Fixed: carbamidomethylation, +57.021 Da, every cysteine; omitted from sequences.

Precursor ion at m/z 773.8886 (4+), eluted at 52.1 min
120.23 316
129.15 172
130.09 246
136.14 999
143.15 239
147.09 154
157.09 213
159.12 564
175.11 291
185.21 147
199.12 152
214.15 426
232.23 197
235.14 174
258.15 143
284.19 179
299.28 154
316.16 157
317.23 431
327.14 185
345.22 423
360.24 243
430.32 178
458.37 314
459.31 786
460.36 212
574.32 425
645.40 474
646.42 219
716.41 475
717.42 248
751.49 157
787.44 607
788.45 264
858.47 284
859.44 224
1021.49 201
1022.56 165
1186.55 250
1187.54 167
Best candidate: SSGIILPEYRLPTEAEWEYAAAADVGQR
Est. probability: 90%
Lower-ranked matches: nothing close
Modifications: none; Chemical formula: C138H210N36O45; Monoisotopic mass: 3091.5251 Da; Explained intensity: 74%; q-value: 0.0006; Neutral mass: 3091.525 Da; Order not shown by the fragments: S1-G3, L6-E18, G26-R28
Labelled peaks: immonium Y (136.14), a2 (147.09), b2-H2O or y1-H2O (157.09), immonium W (159.12), y1 or b2 (175.11), b3-H2O (214.15), b3 (232.23), a4 (317.23), b4-H2O (327.14), b4 (345.22), y3 (360.24), b5 (458.37), y4 (459.31), y4 M+1 (460.36), y5 (574.32), y6 (645.40), y6 M+1 (646.42), y7 (716.41), y7 M+1 (717.42), y8 (787.44), y8 M+1 (788.45), y9 (858.47), y10 (1021.49), y10 M+1 (1022.56)

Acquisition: Sample: Flavobacterium sp. 316. Recorded for this sample: strain: DSM2064 (UW101); treatment: phosphate deplete; dose: 50 µM KH2PO4; medium: Minimal A medium with glucose. Enzyme: trypsin. Analysis was carried out on Orbitrap Fusion ETD. Low-resolution MS/MS; allow 0.5 m/z on fragment masses.